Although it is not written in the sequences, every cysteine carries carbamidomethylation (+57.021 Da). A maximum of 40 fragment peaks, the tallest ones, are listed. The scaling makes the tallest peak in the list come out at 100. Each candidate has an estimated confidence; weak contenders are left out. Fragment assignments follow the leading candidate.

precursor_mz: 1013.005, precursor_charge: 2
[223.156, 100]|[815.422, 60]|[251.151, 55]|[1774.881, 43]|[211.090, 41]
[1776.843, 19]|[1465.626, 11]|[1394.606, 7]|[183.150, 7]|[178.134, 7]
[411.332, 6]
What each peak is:
  223.16 a2
  251.15 b2
  815.42 y9
  1394.61 y14
  1465.63 y15
  1774.88 y18
Top hit: HIPIVADDYADPEAGSGAVK
Confidence: 60%
Alternative assignments: none close

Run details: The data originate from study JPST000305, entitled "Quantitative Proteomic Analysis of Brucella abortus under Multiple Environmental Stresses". The sample was obtained from Brucella abortus. Conditions of this sample: strain: 104-M; material: cells. The peptides come from proteins digested with trypsin. Data were collected on Q Exactive.